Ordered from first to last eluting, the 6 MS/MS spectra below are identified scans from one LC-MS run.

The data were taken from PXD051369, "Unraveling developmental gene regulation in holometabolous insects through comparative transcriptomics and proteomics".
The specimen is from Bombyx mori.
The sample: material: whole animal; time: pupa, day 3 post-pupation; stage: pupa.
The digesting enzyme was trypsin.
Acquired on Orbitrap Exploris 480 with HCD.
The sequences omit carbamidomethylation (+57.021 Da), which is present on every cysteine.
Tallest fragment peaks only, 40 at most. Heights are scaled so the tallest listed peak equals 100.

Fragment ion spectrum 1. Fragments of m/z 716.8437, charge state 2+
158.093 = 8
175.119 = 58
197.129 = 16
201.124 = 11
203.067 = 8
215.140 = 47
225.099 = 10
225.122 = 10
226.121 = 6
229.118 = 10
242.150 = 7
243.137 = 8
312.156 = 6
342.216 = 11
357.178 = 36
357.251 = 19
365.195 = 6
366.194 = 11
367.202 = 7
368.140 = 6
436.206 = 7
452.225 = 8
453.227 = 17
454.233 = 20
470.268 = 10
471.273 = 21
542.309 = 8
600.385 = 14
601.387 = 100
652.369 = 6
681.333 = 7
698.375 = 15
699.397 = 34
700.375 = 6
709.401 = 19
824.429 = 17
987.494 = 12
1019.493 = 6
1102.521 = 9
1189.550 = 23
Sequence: ELSDYDGGTHPLK picked at isotope +1 (99%)
Molecular formula: C62H94N16O23 | Bonds covered: 6 of 12
Annotation:
215.140 → a2
1189.550 → y11
357.251 → y3
709.401 → y7
824.429 → y8
987.494 → y9
225.122 → b2-H2O
1102.521 → y10
243.137 → b2
312.156 → b3-H2O

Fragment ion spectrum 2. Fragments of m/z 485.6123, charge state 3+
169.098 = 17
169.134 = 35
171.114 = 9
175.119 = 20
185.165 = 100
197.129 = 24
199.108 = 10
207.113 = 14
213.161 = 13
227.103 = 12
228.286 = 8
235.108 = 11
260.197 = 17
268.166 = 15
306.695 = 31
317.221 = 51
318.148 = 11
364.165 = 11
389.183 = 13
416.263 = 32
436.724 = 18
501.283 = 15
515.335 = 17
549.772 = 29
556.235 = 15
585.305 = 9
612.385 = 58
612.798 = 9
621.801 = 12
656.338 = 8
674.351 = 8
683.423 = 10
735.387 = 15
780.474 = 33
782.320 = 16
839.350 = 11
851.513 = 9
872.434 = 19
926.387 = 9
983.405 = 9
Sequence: YATAPVAPAPVVAAR picked at isotope +1 (99%)
Molecular formula: C67H108N18O18 | Bonds covered: 8 of 14 | Protein match: Putative cuticle protein (BmorCPR68, C0H6R0)
Annotation:
612.385 → y6
780.474 → y8
416.263 → y4
306.695 → y6^2
175.119 → y1
515.335 → y5
268.166 → int. APV
207.113 → a2
389.183 → b4-H2O
318.148 → b3-H2O
235.108 → b2
683.423 → y7
851.513 → y9
585.305 → b6-H2O
674.351 → b7
656.338 → b7-H2O

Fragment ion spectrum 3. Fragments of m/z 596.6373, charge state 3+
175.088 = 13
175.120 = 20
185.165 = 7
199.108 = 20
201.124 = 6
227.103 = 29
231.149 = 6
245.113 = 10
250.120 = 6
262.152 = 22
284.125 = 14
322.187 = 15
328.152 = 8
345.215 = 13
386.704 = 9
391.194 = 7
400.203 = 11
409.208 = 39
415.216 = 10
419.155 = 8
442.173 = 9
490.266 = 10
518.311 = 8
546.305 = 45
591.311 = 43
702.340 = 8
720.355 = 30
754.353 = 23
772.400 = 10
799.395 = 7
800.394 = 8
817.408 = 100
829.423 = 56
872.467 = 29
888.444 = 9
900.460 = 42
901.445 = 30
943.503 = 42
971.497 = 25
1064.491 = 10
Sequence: (ac)-RYALPEGAAPETVESR (85%); alternatively something else (15%)
Molecular formula: C77H122N22O27 | Bonds covered: 12 of 15
Annotation:
817.408 → y7
829.423 → b7
546.305 → b4
591.311 → y5
900.460 → b8
943.503 → a9
409.208 → y7^2
720.355 → y6
872.467 → a8
227.103 → int. PE
971.497 → b9
262.152 → y2
199.108 → int. PE-CO
175.120 → y1
322.187 → b5^2
284.125 → int. PEG
400.203 → y7-H2O^2
490.266 → y4
772.400 → b6
415.216 → b7^2
386.704 → b6^2
888.444 → y8
328.152 → int. PET
518.311 → a4
702.340 → y6-H2O
391.194 → y3
799.395 → y7-H2O
201.124 → int. TV

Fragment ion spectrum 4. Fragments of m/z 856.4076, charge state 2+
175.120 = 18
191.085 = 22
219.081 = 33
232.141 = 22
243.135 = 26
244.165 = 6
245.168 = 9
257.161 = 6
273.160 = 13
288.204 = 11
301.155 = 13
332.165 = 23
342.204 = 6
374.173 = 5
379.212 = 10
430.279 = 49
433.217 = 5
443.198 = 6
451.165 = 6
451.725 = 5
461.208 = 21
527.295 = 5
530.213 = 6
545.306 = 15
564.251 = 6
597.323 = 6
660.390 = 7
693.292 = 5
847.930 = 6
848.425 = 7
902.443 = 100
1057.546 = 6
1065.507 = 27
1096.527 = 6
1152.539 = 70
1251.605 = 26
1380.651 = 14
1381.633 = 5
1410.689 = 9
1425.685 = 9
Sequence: SMLEVSYPMEN(deam)GVVR (99%)
Molecular formula: C73H118N18O25S2 | Bonds covered: 9 of 14
Annotation:
902.443 → y8
1152.539 → y10
430.279 → y4
219.081 → b2
1065.507 → y9
243.135 → int. LE
1251.605 → y11
332.165 → b3
191.085 → a2
461.208 → b4
175.120 → y1
545.306 → y5
1380.651 → y12
342.204 → int. LEV
443.198 → b4-H2O
257.161 → y2-NH3
374.173 → int. MLE
451.725 → y8^2

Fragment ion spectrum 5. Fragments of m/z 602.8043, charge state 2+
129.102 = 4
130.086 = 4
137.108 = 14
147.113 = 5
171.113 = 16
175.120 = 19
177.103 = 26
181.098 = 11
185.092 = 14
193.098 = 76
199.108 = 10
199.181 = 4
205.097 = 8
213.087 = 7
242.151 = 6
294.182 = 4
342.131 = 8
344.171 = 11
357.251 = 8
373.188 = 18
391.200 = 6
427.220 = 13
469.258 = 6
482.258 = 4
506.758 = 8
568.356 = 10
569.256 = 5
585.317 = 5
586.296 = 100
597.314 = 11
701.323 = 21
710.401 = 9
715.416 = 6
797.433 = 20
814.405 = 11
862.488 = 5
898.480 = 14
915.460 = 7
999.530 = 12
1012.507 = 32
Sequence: DPEFFPNPLK picked at isotope +1 (90%)
Molecular formula: C58H82N12O16 | Bonds covered: 5 of 9
Annotation:
185.092 → a2
357.251 → y3
342.131 → b3
213.087 → b2
715.416 → y6
147.113 → y1
862.488 → y7
130.086 → y1-NH3
129.102 → y1-H2O

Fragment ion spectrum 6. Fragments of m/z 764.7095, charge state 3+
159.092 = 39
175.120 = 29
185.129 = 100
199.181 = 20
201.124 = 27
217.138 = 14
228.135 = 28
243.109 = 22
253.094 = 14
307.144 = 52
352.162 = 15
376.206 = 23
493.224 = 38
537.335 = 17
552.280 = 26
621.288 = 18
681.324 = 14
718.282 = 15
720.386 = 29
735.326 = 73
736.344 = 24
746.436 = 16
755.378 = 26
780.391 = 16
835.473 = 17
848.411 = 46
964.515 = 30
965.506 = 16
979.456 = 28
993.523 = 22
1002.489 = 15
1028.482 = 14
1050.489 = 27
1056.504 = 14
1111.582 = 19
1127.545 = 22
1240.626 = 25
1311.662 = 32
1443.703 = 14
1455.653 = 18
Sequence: LAVTVDHVEFEAMINQWCK picked at isotope +2 (99%)
Molecular formula: C102H156N26O30S2 | Bonds covered: 11 of 18
Annotation:
185.129 → b2
735.326 → y5
307.144 → y2
848.411 → y6
159.092 → imm(W)
493.224 → y3
1311.662 → b12
964.515 → b9
228.135 → int. IN
979.456 → y7
201.124 → int. VT
1050.489 → y8
1240.626 → b11
243.109 → int. NQ
1111.582 → b10
621.288 → y4
1455.653 → y11
835.473 → b8
352.162 → int. VDH
253.094 → int. DH